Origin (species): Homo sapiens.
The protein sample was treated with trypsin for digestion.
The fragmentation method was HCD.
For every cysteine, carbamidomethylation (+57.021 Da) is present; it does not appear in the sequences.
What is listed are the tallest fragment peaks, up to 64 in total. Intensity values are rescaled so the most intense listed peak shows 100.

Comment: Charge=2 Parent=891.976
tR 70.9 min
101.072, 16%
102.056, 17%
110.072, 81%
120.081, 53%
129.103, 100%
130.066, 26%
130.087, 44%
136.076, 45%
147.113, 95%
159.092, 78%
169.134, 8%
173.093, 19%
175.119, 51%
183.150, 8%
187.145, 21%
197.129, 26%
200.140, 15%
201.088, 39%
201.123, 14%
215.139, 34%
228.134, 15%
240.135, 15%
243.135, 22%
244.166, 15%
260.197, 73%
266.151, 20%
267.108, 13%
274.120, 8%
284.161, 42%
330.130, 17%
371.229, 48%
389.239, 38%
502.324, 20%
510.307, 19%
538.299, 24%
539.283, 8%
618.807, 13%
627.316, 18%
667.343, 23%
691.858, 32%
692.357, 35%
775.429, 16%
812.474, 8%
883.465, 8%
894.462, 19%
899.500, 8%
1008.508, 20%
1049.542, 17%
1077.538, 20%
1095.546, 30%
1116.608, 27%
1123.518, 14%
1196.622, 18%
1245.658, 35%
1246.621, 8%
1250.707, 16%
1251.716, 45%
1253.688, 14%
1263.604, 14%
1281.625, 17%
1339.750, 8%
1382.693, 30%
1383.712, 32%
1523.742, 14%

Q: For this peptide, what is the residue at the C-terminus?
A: Lysine, K.

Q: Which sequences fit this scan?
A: LTSVHENLNSWIELK (99%)

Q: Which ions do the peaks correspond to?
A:
  102.056 Imm-E
  110.072 Imm-H
  129.103 y1-H2O
  130.087 y1-NH3
  147.113 y1
  159.092 Imm-W
  187.145 a2
  197.129 b2-H2O
  200.140 NL-CO internal
  215.139 b2
  228.134 NL internal
  243.135 IE internal
  260.197 y2
  267.108 HE internal
  274.120 SW internal
  284.161 b3-H2O
  371.229 y3-H2O
  389.239 y3
  502.324 y4
  510.307 a5
  538.299 b5
  667.343 b6
  691.858 y11 2+
  692.357 y11 2+ iso1
  775.429 y6
  883.465 prec-NH3 2+
  894.462 b8
  1008.508 b9
  1077.538 b10-H2O
  1095.546 b10
  1116.608 y9
  1245.658 y10
  1263.604 b11-H2O
  1281.625 b11
  1523.742 b13

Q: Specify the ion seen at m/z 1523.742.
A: Ion: b13. m/z: 1523.742. Corresponds to the first 13 residues (LTSVHENLNSWIE), charge 1+.

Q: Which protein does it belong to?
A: E3 ubiquitin-protein ligase MYCBP2 (MYCBP2, O75592), residues 2083 to 2097.